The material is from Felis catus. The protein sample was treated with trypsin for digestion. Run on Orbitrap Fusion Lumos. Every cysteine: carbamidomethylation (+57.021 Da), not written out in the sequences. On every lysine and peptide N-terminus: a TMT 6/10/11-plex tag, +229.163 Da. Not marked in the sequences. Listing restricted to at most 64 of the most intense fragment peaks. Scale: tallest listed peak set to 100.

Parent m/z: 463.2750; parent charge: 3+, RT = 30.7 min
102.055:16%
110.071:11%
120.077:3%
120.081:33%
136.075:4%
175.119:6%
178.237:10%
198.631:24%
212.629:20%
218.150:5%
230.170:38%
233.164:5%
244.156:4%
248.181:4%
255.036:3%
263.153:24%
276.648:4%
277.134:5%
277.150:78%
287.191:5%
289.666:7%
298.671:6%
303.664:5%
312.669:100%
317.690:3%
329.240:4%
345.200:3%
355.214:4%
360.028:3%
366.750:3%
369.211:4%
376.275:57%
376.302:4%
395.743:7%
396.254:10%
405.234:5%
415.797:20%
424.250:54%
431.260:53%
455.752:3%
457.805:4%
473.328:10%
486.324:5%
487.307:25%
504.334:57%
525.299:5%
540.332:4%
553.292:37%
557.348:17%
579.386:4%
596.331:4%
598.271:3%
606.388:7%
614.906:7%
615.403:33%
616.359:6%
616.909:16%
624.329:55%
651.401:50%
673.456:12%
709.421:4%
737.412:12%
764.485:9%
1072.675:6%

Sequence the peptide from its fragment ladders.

The precursor appears at m/z 463.2750 with charge 3+; its neutral mass is 1386.803 Da.

y ions in order from the C-terminus, measured from water plus a proton (19.018):
y1 376.275: +357.257 = K(+229.16)
y2 504.334: +128.059 = Q
y3 651.401: +147.067 = F
y4 764.485: +113.084 = L/I
Delta (MH+ - last y): 623.33 = an open gap

b series read N-terminus first; origin at a proton (1.007):
b1 287.191: +286.184 = G with the terminal +229.16
b2 424.250: +137.059 = H
b3 553.292: +129.042 = E
b4 624.329: +71.037 = A
b5 737.412: +113.083 = L/I
The last b ion falls 632.39 short of MH+ minus water, which corresponds to an open gap

The peptide comes out as GHEALFQK, calculated mass 1386.803 Da. These steps cannot tell L from I.

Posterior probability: 0.99
Interpreted peaks:
312.669 → b4++
277.150 → b3++
376.275 → y1+
504.334 → y2+
624.329 → b4+
424.250 → b2+
651.401 → y3+
230.170 → cleaved tag
553.292 → b3+
120.081 → imm(F)
487.307 → y2-NH3+
212.629 → b2++
102.055 → imm(E)
737.412 → b5+
110.071 → imm(H)
396.254 → a2+
764.485 → y4+
486.324 → y2-H2O+
525.299 → a3+
287.191 → b1+
303.664 → b4-H2O++
369.211 → b5++
244.156 → y2-NH3++
596.331 → a4+
709.421 → a5+
317.690 → y3-NH3++